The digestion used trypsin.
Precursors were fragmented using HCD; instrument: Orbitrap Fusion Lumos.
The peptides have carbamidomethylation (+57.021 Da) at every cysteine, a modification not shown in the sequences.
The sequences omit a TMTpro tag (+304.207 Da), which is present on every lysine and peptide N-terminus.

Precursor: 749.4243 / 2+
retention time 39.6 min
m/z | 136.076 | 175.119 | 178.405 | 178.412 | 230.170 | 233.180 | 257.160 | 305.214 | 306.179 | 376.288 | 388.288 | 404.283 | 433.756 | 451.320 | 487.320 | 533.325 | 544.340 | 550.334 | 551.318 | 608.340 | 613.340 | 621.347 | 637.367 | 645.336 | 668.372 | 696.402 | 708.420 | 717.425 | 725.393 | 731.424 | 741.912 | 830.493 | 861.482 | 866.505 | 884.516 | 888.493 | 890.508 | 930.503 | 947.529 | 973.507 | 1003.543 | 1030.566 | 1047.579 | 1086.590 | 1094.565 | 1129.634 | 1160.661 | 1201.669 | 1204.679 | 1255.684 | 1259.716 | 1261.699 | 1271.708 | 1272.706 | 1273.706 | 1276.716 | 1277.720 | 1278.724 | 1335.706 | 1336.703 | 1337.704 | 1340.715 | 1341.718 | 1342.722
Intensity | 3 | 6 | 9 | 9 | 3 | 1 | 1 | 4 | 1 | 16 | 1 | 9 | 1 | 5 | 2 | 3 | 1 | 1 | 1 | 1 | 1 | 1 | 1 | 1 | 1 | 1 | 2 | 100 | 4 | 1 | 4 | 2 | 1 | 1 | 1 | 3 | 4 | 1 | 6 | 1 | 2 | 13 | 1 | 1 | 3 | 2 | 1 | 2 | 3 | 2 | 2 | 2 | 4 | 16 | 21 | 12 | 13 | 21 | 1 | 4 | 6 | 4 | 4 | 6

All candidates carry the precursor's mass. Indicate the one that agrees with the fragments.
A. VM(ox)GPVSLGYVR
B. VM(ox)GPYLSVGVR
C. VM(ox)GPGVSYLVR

Candidate C, VM(ox)GPGVSYLVR.

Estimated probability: 0.99
Fragment ions: 136.076 imm. Y, 175.119 y1, 257.160 y2-NH3, 305.214 whole tag, 376.288 a1, 404.283 b1, 487.320 b2-CH4SO, 544.340 b3-CH4SO, 550.334 y4, 551.318 b2, 608.340 b3, 637.367 y5, 717.425 p-CH4SO²⁺, 861.482 b6, 884.516 b7-CH4SO, 890.508 y8, 930.503 b7-H2O, 947.529 y9, 1030.566 y10-CH4SO, 1047.579 b8-CH4SO, 1094.565 y10, 1160.661 b9-CH4SO